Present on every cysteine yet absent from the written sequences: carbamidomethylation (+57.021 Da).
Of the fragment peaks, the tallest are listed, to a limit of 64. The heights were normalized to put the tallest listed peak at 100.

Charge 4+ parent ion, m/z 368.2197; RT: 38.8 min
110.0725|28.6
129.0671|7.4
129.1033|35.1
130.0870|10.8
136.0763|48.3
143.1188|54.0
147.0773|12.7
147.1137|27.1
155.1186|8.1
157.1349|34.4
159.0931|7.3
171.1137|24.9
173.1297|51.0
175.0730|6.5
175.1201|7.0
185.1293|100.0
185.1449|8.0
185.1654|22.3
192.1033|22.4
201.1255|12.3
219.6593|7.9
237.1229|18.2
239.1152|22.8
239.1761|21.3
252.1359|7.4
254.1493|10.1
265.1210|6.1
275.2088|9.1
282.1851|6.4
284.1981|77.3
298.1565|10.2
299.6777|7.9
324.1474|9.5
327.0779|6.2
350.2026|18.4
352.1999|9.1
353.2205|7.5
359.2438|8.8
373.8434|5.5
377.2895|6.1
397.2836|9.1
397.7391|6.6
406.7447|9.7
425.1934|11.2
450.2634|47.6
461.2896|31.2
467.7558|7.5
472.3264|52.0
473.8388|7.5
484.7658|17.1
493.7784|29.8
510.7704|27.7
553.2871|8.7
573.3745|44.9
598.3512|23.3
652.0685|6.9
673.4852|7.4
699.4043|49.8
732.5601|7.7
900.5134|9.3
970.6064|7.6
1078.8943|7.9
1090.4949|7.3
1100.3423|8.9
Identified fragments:
ion	m/z
y1 +K	147.1137
y2 +K	275.2088
y3 +W	461.2896
y4 +H	598.3512
y4^2	299.6777
y5 +T	699.4043
y5^2	350.2026
y6^2 +L	406.7447
y7^2 +S	450.2634
y8^2 +S	493.7784
b2 +LA	185.1293
b3 +V	284.1981
b4 +L	397.2836
y1-H2O	129.1033
y1-NH3	130.0870
y6-H2O^2	397.7391
y8-H2O^2	484.7658
a2	157.1349
AV-CO internal	143.1188
SS-CO internal	147.0773
AV internal	171.1137
LS-CO internal	173.1297
SS internal	175.0730
LS internal	201.1255
TH internal	239.1152
HW internal	324.1474
LTH internal	352.1999
THW internal	425.1934
immonium H	110.0725
immonium W	159.0931
Best hit: LAVLSSSLTHWKK, almost certain, 99%
PTMs: none
Elemental formula: C68H112N18O18
Calculated mass: 1468.8402 Da
Intensity explained: 64%
Bond coverage: 11 of 12
Protein match: Ragulator complex protein LAMTOR1 (LAMTOR1, Q6IAA8)
Neutral mass: 1468.850 Da
Stretches of unproven order: L1-A2

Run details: Sample origin: Homo sapiens. The protease used was trypsin. Precursors were fragmented using HCD.